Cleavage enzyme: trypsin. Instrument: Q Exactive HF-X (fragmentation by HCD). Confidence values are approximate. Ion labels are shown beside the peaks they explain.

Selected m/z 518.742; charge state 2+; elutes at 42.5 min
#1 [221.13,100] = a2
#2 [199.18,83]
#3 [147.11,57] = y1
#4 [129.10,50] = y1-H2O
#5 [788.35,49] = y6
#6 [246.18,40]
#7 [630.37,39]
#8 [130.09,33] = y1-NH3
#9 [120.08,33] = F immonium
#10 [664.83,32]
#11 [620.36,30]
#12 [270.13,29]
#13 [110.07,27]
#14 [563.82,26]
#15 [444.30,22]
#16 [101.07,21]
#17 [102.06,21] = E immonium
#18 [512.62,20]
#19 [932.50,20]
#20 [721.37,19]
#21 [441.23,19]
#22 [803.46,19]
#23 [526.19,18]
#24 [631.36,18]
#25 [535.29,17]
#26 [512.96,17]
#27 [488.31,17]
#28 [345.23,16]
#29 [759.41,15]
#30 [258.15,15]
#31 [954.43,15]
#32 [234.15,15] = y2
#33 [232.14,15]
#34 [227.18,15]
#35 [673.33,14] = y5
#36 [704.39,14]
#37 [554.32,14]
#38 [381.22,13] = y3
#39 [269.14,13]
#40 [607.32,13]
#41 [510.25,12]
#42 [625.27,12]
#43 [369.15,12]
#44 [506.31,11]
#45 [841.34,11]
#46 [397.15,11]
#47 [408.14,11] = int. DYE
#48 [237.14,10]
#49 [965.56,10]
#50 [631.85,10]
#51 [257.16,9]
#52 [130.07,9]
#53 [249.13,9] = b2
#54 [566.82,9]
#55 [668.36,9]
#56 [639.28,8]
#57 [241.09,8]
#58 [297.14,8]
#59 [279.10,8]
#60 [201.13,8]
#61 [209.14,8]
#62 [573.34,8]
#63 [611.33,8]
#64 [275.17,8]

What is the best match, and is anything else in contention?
{"TFDYEFSK": "99%"}
Further peaks fit a co-eluting peptide: HVGFIGGQEGEVIGR, 3+, precursor 518.95. Ions: y2 232.14, b2 237.14, y3 345.23, b4 441.23, y4 444.30, b5 554.32, y5 573.34, b6 611.33, y6 630.37, b7 668.36, y7 759.41